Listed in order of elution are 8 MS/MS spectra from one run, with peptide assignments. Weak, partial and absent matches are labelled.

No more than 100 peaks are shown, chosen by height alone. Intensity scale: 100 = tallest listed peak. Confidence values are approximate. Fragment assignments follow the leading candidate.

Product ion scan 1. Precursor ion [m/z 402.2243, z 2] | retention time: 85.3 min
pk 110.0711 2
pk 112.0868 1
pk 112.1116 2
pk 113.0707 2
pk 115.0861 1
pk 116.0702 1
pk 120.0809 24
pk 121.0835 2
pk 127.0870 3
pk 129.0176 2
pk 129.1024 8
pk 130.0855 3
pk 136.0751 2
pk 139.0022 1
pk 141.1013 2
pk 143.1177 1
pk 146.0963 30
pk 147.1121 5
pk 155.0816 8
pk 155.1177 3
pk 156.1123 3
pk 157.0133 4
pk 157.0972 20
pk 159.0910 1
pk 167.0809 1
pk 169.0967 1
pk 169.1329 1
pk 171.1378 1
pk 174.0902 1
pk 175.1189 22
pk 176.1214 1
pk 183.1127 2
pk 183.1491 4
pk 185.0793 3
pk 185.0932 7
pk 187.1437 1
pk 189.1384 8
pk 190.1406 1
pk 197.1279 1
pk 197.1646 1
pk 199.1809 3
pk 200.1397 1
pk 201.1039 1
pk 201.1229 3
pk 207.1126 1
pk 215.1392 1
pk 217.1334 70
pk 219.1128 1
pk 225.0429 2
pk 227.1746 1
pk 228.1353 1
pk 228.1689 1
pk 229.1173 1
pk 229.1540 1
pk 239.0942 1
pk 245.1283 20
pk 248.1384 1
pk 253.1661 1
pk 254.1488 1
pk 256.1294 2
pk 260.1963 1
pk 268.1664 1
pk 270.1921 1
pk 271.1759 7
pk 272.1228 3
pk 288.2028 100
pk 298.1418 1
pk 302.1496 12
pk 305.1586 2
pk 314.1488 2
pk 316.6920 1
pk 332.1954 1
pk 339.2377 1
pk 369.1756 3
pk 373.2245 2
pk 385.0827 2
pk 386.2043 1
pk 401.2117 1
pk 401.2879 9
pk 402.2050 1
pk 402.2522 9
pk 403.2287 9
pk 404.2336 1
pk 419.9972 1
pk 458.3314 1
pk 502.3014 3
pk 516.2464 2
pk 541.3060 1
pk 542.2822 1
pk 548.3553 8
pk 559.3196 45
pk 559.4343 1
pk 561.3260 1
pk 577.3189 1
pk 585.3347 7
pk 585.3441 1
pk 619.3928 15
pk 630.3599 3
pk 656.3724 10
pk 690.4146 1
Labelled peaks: 175.1189 y1 +R, 288.2028 y2 +I, 502.3014 y4 +VD, 559.3196 y5 +G, 630.3599 y6 +A, 174.0902 b1 +[Delta:H(2)C(2)]-F, 245.1283 b2 +A, 302.1496 b3 +G, 516.2464 b5 +VD, 270.1921 y2-H2O, 271.1759 y2-NH3, 386.2043 y3-NH3, 541.3060 y5-H2O, 146.0963 a1, 217.1334 a2, 129.1024 GV-CO internal, 157.0972 GV internal, 201.1229 DI-CO internal, 228.1353 AGV internal, 229.1173 DI internal, 272.1228 GVD internal, 112.0868 R-NH3 immonium, 120.0809 F immonium, 121.0835 F immonium isotope, 176.1214 y1 isotope
Possible sequences:
  [Delta:H(2)C(2)]-FAGVDIR, 75%
Measured neutral mass: 802.434 Da

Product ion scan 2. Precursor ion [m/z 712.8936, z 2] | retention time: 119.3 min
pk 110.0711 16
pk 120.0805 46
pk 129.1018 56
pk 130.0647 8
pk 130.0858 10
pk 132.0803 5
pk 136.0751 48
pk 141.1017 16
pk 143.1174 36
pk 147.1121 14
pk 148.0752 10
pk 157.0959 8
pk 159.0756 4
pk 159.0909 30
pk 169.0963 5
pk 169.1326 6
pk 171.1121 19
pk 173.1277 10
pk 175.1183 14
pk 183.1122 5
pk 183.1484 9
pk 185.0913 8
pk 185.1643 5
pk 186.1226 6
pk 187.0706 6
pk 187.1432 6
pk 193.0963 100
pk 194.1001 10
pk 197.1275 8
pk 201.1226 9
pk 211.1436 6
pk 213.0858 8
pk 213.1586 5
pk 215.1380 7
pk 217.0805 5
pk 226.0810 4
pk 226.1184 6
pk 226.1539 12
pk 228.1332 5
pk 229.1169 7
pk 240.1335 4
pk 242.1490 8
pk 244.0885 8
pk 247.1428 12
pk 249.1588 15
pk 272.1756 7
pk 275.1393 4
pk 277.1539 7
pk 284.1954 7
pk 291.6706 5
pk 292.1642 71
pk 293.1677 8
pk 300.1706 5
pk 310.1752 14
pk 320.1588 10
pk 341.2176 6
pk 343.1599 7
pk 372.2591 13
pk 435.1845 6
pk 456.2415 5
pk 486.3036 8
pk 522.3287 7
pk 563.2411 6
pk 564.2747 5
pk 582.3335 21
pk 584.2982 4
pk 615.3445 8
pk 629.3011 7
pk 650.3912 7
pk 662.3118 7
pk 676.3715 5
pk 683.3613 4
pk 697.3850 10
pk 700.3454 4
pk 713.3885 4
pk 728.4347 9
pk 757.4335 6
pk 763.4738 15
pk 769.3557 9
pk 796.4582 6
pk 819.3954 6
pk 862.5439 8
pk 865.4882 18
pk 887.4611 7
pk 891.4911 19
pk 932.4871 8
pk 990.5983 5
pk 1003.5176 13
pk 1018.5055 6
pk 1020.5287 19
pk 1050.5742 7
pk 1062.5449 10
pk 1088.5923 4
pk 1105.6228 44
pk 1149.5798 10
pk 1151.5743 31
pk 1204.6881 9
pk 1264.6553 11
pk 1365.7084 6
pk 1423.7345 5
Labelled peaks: 147.1121 y1 +K, 310.1752 y2 +Y, 522.3287 y4 +LV, 650.3912 y5 +Q, 763.4738 y6 +L, 862.5439 y7 +V, 990.5983 y8 +Q, 1105.6228 y9 +D, 1204.6881 y10 +V, 320.1588 b2 +[Carbamidomethyl]-YV, 435.1845 b3 +D, 563.2411 b4 +Q, 662.3118 b5 +V, 129.1018 y1-H2O, 130.0858 y1-NH3, 1088.5923 y9-NH3, 193.0963 a1, 292.1642 a2, 341.2176 QVL internal, 343.1599 VDQ internal, 456.2415 DQVL internal, 136.0751 Y immonium, 194.1001 a1 isotope, 293.1677 a2 isotope
Possible sequences:
  [Carbamidomethyl]-YVDQVLQLVYK, 85%
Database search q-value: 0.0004; Measured neutral mass: 1423.773 Da

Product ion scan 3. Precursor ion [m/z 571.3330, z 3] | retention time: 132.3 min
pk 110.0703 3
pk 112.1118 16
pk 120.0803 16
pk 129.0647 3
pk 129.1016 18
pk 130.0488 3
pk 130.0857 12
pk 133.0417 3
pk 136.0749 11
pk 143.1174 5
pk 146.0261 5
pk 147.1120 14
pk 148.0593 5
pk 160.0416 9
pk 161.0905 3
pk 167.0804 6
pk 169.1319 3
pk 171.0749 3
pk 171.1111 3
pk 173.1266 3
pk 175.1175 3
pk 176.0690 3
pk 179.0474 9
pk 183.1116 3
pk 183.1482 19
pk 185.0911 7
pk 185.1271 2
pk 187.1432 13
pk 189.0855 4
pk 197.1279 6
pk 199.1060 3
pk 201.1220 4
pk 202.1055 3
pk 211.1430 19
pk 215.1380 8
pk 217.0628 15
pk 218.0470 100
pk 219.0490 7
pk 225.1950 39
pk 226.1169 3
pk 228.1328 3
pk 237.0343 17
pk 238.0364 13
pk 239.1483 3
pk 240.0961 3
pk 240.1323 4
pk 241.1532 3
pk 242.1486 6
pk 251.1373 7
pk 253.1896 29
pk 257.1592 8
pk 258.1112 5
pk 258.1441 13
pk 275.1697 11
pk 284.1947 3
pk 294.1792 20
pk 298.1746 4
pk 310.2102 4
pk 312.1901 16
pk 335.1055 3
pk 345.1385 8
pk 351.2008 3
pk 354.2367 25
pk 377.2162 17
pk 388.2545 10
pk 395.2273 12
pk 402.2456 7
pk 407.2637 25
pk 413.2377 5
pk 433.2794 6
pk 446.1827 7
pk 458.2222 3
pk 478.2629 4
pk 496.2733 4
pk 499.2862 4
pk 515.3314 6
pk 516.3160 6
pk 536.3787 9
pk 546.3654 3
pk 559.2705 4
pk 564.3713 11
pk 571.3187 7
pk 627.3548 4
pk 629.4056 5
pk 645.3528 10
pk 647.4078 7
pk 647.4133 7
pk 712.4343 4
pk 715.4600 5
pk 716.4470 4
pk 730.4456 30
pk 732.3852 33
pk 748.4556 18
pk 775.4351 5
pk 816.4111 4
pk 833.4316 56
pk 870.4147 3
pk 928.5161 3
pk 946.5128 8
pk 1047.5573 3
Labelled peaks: 147.1120 y1 +K, 275.1697 y2 +Q, 388.2545 y3 +I, 516.3160 y4 +Q, 645.3528 y5 +E, 732.3852 y6 +S, 833.4316 y7 +T, 946.5128 y8 +L, 1047.5573 y9 +T, 253.1896 b2 +[Delta:H(2)C(2)]-LL, 354.2367 b3 +T, 564.3713 b5 +PI, 129.1016 y1-H2O, 130.0857 y1-NH3, 257.1592 y2-H2O, 258.1441 y2-NH3, 499.2862 y4-NH3, 816.4111 y7-NH3, 433.2794 b4-H2O, 546.3654 b5-H2O, 647.4133 b6-H2O, 748.4556 b7-H2O, 112.1118 a1, 225.1950 a2, 536.3787 a5, 294.1792 LTP-H2O internal, 312.1901 LTP internal, 345.1385 SEQ internal, 413.2377 TPIT internal, 446.1827 TSEQ internal, 458.2222 SEQI internal
Possible sequences:
  [Delta:H(2)C(2)]-LLTPITTLTSEQIQK, 85%
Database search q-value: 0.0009; Measured neutral mass: 1710.977 Da

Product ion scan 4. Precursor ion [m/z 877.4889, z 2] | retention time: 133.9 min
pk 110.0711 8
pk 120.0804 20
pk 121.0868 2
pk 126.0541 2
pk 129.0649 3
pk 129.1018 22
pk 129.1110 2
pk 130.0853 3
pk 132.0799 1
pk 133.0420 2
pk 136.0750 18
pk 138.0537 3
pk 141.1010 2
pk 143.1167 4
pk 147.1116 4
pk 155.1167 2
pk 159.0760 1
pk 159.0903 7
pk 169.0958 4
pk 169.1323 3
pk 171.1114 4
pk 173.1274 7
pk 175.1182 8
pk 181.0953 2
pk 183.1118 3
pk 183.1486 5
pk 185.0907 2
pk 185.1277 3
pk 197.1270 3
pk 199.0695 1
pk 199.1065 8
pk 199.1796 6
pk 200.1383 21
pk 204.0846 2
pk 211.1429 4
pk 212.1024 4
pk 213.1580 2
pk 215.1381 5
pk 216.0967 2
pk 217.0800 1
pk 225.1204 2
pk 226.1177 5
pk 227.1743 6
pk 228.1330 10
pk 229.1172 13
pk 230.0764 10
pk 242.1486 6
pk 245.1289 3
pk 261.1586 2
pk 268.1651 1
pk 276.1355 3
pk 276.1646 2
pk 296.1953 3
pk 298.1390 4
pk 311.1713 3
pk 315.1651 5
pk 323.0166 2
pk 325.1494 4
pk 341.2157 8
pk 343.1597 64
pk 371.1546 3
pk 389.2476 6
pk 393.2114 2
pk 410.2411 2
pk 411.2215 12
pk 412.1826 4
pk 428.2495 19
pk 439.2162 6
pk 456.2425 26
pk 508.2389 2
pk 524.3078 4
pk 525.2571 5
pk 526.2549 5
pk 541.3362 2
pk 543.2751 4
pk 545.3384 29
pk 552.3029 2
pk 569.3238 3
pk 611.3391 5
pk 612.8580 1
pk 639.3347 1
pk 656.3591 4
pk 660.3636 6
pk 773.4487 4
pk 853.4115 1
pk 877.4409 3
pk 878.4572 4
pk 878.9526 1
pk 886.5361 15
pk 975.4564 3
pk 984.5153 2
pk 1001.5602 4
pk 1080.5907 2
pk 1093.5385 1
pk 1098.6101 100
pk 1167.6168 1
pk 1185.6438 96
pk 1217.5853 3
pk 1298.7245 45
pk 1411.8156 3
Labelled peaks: 175.1182 y1 +R, 276.1646 y2 +T, 389.2476 y3 +L, 545.3384 y5 +GV, 660.3636 y6 +D, 773.4487 y7 +I, 886.5361 y8 +L, 1001.5602 y9 +D, 1098.6101 y10 +P, 1185.6438 y11 +S, 1298.7245 y12 +L, 1411.8156 y13 +L, 229.1172 b2 +ID, 343.1597 b3 +N, 456.2425 b4 +L, 569.3238 b5 +L, 656.3591 b6 +S, 1080.5907 y10-H2O, 325.1494 b3-H2O, 439.2162 b4-NH3, 552.3029 b5-NH3, 639.3347 b6-NH3, 315.1651 a3, 428.2495 a4, 541.3362 a5, 185.0907 SP internal, 197.1270 LT-H2O internal, 199.1796 LL-CO internal, 200.1383 NL-CO internal, 213.1580 VL internal, 215.1381 LT internal, 227.1743 LL internal, 228.1330 NL internal, 230.0764 DN internal, 341.2157 NLL internal
Possible sequences:
  IDNLLSPDLIDGVLTR, 99%
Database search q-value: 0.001; Measured neutral mass: 1752.963 Da; Termini: one end was not made by the enzyme

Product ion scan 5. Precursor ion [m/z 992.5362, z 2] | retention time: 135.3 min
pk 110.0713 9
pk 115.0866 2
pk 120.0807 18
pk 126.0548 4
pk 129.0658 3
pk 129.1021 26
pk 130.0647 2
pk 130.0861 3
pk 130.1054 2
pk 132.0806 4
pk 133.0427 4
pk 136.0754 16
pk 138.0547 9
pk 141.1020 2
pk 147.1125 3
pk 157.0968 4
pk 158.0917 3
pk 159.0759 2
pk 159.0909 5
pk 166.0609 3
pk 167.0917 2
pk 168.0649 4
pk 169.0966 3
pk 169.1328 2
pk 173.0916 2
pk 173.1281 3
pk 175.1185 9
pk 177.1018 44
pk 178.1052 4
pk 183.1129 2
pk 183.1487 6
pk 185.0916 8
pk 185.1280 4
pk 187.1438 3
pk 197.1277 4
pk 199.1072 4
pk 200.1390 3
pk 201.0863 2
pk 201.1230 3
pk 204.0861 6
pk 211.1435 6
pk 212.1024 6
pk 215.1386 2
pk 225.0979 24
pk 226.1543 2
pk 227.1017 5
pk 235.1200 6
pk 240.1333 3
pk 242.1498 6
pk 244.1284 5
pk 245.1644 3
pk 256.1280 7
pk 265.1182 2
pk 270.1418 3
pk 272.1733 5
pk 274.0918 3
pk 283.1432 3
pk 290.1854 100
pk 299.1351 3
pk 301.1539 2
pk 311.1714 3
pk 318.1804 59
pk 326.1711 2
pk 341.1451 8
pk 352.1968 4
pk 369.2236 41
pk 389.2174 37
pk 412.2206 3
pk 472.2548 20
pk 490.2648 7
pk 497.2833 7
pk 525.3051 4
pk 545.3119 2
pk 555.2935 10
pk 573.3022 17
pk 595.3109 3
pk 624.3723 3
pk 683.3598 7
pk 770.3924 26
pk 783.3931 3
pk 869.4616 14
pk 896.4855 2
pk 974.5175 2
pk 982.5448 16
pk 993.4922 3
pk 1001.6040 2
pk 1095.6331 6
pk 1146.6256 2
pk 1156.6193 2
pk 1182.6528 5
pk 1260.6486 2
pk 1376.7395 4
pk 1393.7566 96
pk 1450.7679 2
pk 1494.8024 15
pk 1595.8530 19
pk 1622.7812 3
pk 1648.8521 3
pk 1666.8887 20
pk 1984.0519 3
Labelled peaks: 175.1185 y1 +R, 272.1733 y2 +P, 369.2236 y3 +P, 497.2833 y4 +Q, 683.3598 y5 +W, 770.3924 y6 +S, 869.4616 y7 +V, 982.5448 y8 +L, 1095.6331 y9 +L, 1182.6528 y10 +S, 1393.7566 y12 +PN, 1494.8024 y13 +T, 1595.8530 y14 +T, 1666.8887 y15 +A, 318.1804 b2 +[Carbamidomethyl]-FL, 389.2174 b3 +A, 490.2648 b4 +T, 158.0917 y1-NH3, 352.1968 y3-NH3, 1376.7395 y12-NH3, 472.2548 b4-H2O, 573.3022 b5-H2O, 177.1018 a1, 290.1854 a2, 1984.0519 parent, 173.0916 AT internal, 173.1281 SL-CO internal, 183.1129 SL-H2O internal, 185.1280 LA internal, 199.1072 TP internal, 201.1230 SL internal, 212.1024 PN internal, 299.1351 PNS internal, 412.2206 PNSL internal, 525.3051 PNSLL internal, 624.3723 PNSLLV internal, 120.0807 F immonium, 159.0909 W immonium, 178.1052 a1 isotope
Possible sequences:
  [Carbamidomethyl]-FLATTPNSLLVSWQPPR, 75%
Measured neutral mass: 1983.058 Da

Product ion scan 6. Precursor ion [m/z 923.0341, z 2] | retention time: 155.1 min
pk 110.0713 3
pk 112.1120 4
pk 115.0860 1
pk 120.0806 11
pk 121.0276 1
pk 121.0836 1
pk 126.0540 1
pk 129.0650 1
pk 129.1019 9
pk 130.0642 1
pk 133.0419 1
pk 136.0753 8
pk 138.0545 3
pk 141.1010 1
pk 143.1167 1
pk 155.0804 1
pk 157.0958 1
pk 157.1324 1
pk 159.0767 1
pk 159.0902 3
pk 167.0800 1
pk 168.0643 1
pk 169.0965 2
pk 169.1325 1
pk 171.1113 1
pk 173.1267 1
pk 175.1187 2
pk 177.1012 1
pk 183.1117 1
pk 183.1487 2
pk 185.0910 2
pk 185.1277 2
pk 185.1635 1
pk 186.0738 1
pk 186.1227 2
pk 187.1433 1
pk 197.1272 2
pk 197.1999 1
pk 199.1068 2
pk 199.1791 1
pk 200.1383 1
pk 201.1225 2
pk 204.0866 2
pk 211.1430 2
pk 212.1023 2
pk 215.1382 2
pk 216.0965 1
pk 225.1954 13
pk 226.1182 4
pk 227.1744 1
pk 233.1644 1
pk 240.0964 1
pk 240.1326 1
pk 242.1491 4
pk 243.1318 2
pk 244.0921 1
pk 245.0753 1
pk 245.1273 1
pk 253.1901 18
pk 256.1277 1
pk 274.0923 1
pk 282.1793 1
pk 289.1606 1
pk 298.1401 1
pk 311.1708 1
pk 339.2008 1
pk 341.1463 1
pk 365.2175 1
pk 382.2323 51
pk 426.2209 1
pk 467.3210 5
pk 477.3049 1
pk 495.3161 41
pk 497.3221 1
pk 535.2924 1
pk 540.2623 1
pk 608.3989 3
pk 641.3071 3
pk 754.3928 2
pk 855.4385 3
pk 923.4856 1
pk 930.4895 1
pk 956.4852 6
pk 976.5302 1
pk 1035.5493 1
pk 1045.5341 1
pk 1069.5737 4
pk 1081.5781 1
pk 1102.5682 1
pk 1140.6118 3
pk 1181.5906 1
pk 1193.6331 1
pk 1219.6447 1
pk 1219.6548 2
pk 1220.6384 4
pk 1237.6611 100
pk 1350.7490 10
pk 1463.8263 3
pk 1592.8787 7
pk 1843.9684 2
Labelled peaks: 175.1187 y1 +R, 289.1606 y2 +N, 426.2209 y3 +H, 540.2623 y4 +N, 641.3071 y5 +T, 754.3928 y6 +L, 855.4385 y7 +T, 956.4852 y8 +T, 1069.5737 y9 +L, 535.2924 y9++, 1140.6118 y10 +A, 1237.6611 y11 +P, 1350.7490 y12 +L, 1463.8263 y13 +L, 1592.8787 y14 +E, 253.1901 b2 +[Delta:H(2)C(2)]-IL, 382.2323 b3 +E, 495.3161 b4 +L, 608.3989 b5 +L, 1219.6548 y11-H2O, 1220.6384 y11-NH3, 477.3049 b4-H2O, 112.1120 a1, 225.1954 a2, 467.3210 a4, 141.1010 PA-CO internal, 157.1324 AL-CO internal, 169.0965 PA internal, 183.1487 LP-CO internal, 185.1277 AL internal, 187.1433 LT-CO internal, 197.1272 LT-H2O internal, 199.1791 LL-CO internal, 211.1430 LP internal, 215.1382 LT internal, 216.0965 TN internal, 227.1744 LL internal, 243.1318 LE internal, 282.1793 LPA internal, 110.0713 H immonium
Possible sequences:
  [Delta:H(2)C(2)]-ILELLPALTTLTNHNR, 90%
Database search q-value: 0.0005; Measured neutral mass: 1844.054 Da

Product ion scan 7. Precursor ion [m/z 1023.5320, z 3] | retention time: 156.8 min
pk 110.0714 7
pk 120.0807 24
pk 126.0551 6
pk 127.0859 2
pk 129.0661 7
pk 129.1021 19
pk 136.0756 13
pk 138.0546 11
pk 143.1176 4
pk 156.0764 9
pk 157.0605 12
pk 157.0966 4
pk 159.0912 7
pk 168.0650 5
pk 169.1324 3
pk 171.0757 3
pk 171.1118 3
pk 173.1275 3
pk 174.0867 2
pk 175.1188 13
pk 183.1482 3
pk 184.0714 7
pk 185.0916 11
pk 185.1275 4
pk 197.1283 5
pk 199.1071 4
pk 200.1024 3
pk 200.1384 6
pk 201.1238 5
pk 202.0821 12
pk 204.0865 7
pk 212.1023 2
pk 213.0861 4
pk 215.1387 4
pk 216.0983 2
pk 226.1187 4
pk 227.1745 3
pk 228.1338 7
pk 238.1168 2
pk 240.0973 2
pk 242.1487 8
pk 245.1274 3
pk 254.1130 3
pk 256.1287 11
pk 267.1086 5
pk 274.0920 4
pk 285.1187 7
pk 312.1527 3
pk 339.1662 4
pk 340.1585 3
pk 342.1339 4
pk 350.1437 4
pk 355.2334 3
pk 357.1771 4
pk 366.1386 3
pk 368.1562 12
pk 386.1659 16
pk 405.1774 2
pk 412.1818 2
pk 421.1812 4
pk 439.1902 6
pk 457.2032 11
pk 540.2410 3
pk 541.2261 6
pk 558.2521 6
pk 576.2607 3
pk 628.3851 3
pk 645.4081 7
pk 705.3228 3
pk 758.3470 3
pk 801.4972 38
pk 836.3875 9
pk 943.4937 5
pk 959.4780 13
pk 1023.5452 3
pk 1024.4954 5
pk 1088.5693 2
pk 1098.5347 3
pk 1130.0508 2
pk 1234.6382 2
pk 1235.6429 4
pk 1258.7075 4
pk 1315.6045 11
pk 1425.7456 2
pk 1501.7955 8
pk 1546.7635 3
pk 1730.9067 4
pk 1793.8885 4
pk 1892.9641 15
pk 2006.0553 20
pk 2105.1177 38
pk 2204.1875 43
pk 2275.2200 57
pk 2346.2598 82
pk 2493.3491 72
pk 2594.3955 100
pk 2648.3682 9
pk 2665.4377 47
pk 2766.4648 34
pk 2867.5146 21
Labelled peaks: 175.1188 y1 +R, 645.4081 y5, 801.4972 y7 +GV, 1258.7075 y10 +RWD, 1501.7955 y12 +NE, 1892.9641 y15 +YVE, 2006.0553 y16 +L, 2105.1177 y17 +V, 2204.1875 y18 +V, 2275.2200 y19 +A, 2346.2598 y20 +A, 2493.3491 y21 +F, 2594.3955 y22 +T, 2665.4377 y23 +A, 2766.4648 y24 +T, 2867.5146 y25 +T, 202.0821 b2 +[Carbamidomethyl]-GS, 576.2607 b6, 628.3851 y5-NH3, 2648.3682 y23-NH3, 1425.7456 y25-NH3++, 184.0714 b2-H2O, 285.1187 b3-H2O, 386.1659 b4-H2O, 457.2032 b5-H2O, 558.2521 b6-H2O, 705.3228 b7-H2O, 174.0867 a2, 129.1021 GV-CO internal, 143.1176 AV-CO internal, 157.0966 GV internal, 169.1324 VP-CO internal, 171.1118 AV internal, 197.1283 VP internal, 227.1745 IL internal, 242.1487 AAV internal, 245.1274 PF internal, 120.0807 F immonium, 136.0756 Y immonium, 159.0912 W immonium
Possible sequences:
  [Carbamidomethyl]-GSTTATFAAVVLYVENERWDGVPFILR, 70%
Measured neutral mass: 3067.574 Da

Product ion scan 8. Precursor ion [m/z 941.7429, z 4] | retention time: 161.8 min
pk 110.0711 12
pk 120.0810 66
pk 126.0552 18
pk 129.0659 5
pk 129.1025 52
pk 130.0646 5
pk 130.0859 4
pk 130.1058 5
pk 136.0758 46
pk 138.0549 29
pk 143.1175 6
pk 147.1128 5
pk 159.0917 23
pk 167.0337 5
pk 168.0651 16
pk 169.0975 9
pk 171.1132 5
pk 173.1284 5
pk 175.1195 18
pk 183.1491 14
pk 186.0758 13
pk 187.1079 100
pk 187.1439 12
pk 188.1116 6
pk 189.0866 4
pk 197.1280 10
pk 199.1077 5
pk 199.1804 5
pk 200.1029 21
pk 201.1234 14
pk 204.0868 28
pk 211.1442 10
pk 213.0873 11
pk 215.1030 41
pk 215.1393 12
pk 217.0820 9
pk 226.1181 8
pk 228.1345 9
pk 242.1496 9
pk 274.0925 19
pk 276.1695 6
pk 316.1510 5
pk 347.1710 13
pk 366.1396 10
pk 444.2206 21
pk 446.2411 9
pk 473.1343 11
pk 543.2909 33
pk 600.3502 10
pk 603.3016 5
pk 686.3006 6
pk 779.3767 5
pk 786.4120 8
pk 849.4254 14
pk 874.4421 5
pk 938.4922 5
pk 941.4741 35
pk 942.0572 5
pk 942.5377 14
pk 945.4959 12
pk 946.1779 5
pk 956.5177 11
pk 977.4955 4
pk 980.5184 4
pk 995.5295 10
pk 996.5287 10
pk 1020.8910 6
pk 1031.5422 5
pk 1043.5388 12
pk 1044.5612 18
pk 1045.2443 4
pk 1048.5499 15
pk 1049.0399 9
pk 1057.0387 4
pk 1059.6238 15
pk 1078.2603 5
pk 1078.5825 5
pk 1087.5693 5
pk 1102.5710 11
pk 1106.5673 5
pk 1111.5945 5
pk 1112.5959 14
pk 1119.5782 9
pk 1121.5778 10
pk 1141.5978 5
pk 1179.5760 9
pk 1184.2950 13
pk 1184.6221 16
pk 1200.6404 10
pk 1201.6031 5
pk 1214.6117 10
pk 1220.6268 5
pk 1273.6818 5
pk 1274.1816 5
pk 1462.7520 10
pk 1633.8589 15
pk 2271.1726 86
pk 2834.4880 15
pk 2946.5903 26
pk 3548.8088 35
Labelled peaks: 175.1195 y1 +R, 347.1710 y3 +GD, 444.2206 y4 +P, 543.2909 y5 +V, 786.4120 y7 +KD, 956.5177 y9 +GI, 1119.5782 y10 +Y, 1220.6268 y11 +T, 1462.7520 y13 +EL, 874.4421 y16++ +DGI, 1087.5693 y20++, 2271.1726 y21 +P, 1273.6818 y23++ +FK, 2946.5903 y26 +ITW, 1111.5945 y30+++, 3548.8088 y32 +TD, 215.1030 b2 +DV, 316.1510 b3 +T, 1031.5422 b10, 938.4922 y9-H2O, 1102.5710 y10-NH3, 686.3006 b7-H2O, 1057.0387 b19-H2O++, 187.1079 a2, 143.1175 GI-CO internal, 171.1132 GI internal, 173.1284 VT-CO internal, 183.1491 PL-CO internal, 187.1439 IT-CO internal, 189.0866 TD-CO internal, 197.1280 VP internal, 201.1234 VT internal, 211.1442 PL internal, 215.1393 IT internal, 217.0820 TD internal, 276.1695 FK internal, 120.0810 F immonium, 136.0758 Y immonium, 159.0917 W immonium, 188.1116 a2 isotope, 1274.1816 y23++ isotope
Possible sequences:
  DVTDTTALITWFKPLAEIDGIELTYGIKDVPGDR picked at isotope +1, 99%
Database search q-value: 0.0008; Measured neutral mass: 3762.942 Da (M+1 peak)

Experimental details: Sample: Homo sapiens. Sample details: strain: LN308 glioblastoma cell line; material: conditioned medium (secretome); medium: serum-free DMEM; extract: ethanol-precipitated proteins, tryptic digest. Cleaved with trypsin. Note that the instrument was Q Exactive.